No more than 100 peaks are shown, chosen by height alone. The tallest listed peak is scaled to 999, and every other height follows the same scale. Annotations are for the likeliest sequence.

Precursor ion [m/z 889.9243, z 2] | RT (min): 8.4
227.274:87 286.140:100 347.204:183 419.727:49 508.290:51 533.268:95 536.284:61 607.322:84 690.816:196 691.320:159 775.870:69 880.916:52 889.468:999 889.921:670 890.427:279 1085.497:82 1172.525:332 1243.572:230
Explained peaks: 286.14: b3; 347.20: y3; 508.29: a5; 533.27: y5; 536.28: b5; 607.32: b6; 690.82: y14 2+; 691.32: y14 2+ M+1; 775.87: y16 2+; 880.92: parent-H2O 2+; 889.92: parent 2+; 890.43: parent 2+ M+1; 1085.50: y11; 1172.53: y12; 1243.57: y13
Peptide candidates:
#1 VEGIHASGGSHVDADATR (confidence 0.90)
Modifications: none
Molecular formula: C72H115N25O28
Theoretical neutral mass: 1777.8343 Da
Error: -0.2 ppm
Matched intensity: 70%
Protein: Lipoprotein (MXAN_0022, Q1DGB8)
Residues: 123-140
Measured neutral mass: 1777.834 Da

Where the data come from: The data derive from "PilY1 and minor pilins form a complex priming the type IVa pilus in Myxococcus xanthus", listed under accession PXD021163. Sample organism: Myxococcus xanthus DK 1622. Sample conditions: strain: DK1622 derivative. The peptides come from proteins digested with trypsin. MS used: Q Exactive.